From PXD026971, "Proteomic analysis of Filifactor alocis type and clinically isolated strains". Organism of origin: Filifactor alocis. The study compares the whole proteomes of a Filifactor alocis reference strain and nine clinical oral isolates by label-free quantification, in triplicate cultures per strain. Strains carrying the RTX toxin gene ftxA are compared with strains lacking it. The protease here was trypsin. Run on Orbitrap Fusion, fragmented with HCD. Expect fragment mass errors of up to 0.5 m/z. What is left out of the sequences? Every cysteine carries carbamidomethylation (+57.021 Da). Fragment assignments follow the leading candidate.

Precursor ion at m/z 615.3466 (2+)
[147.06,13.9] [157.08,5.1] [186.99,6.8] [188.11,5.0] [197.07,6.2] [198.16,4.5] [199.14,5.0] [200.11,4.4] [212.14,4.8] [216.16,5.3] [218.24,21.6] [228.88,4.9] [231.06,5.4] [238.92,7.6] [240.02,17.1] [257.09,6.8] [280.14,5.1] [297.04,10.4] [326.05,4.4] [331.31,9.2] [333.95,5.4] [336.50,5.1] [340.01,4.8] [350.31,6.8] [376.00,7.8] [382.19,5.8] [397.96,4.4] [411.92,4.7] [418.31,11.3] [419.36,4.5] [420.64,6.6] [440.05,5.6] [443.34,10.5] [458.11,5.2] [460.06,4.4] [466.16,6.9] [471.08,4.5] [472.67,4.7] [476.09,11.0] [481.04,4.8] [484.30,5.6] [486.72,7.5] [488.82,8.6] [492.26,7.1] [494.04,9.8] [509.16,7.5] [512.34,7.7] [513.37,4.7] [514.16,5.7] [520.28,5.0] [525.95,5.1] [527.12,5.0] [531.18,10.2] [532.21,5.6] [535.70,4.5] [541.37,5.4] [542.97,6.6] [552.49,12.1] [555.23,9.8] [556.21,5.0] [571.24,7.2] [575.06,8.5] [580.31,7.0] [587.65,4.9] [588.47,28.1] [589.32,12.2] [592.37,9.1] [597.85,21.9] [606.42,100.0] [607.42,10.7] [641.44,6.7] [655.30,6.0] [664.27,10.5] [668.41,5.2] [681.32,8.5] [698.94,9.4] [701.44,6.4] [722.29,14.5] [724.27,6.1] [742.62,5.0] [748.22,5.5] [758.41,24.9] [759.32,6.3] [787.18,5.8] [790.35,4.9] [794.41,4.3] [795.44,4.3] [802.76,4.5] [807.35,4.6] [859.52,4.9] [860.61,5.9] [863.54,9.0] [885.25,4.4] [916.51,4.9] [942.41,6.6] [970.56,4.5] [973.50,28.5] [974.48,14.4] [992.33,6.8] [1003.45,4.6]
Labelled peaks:
147.06 y1 +K
218.24 y2 +A
331.31 y3 +I
418.31 y4 +S
531.18 y5 +L
588.47 y6 +G
701.44 y7 +L
758.41 y8 +G
859.52 y9 +T
916.51 y10 +G
973.50 y11 +G
257.09 b2 +QQ
240.02 b2-NH3
297.04 b3-NH3
681.32 b8-H2O
794.41 b9-H2O
795.44 b9-NH3
606.42 p-H2O++
589.32 y6 M+1
759.32 y8 M+1
974.48 y11 M+1
Call: QQGGTGLGLSIAK 99%
Modified residues: none; Formula: C52H92N16O18; Monoisotopic mass: 1228.6776 Da; Mass error: +0.9 ppm; Explained intensity: 40%; Bonds covered: 11 of 12; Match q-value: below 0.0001; Taxon: Filifactor alocis